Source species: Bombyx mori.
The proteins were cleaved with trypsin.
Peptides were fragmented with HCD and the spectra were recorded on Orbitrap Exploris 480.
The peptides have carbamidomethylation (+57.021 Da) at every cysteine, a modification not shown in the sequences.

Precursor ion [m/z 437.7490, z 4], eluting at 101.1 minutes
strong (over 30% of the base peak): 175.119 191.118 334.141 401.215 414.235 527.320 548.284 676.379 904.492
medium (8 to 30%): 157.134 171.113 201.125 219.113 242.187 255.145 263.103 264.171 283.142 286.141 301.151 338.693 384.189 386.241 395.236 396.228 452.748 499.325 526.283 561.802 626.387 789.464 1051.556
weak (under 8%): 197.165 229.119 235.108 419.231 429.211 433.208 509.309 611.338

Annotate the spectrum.
internal VA 171.113; y1 175.119; internal AF-CO 191.118; internal DL-CO 201.125; internal AF 219.113; internal DL 229.119; internal FD-CO 235.108; internal IK 242.187; internal FD 263.103; b3-H2O 283.142; internal GDL 286.141; b3 301.151; internal AFD 334.141; y5^2 338.693; y3-NH3 384.189; a4 386.241; y6^2 395.236; b4-H2O 396.228; y3 401.215; b4 414.235; internal VAFD 433.208; y7^2 452.748; a5 499.325; b5-H2O 509.309; y8^2 526.283; b5 527.320; y4 548.284; y9^2 561.802; y10^2 611.338; b6 626.387; y5 676.379; y6 789.464; y7 904.492; y8 1051.556

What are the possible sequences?
KGDLLVAFDIKFPER
Confidence in the match: 0.99

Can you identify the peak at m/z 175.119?
The peak at m/z 175.119 is assigned to y1, which represents the last residue (R), charge 1+.

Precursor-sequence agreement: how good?
0.0 ppm, based on a calculated m/z of 437.7490.